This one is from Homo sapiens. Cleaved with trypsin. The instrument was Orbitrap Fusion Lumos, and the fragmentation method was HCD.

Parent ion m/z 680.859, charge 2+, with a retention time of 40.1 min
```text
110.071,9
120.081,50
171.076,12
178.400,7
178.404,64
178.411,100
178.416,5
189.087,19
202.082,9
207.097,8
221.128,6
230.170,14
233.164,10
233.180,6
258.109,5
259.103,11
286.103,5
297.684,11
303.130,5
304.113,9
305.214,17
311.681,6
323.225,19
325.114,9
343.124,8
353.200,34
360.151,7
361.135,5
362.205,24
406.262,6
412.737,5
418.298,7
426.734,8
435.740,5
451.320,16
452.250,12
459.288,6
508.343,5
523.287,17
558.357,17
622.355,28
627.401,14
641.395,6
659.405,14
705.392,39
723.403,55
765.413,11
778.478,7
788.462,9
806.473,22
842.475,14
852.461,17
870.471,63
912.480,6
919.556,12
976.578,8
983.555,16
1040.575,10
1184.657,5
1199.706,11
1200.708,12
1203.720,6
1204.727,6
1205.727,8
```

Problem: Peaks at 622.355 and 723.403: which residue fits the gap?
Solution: The separation is 101.048, consistent with threonine (T) at residue mass 101.048.

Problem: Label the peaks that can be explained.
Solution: {"120.081": "imm. F", "189.087": "y2-H2O", "207.097": "y2", "259.103": "int. GNS", "303.130": "y3-H2O", "304.113": "y3-NH3", "305.214": "whole tag", "360.151": "y4-H2O", "361.135": "y4-NH3", "362.205": "int. TFI", "452.250": "b1", "459.288": "b2-CH4SO", "523.287": "b2", "558.357": "b3-CH4SO", "622.355": "b3", "659.405": "b4-CH4SO", "705.392": "b4-H2O", "723.403": "b4", "806.473": "b5-CH4SO", "842.475": "a5", "852.461": "b5-H2O", "870.471": "b5", "919.556": "b6-CH4SO", "976.578": "b7-CH4SO", "983.555": "b6", "1040.575": "b7"}

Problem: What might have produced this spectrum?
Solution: (tmtpro)-M(ox)AVTFIGNST (prob. 0.99)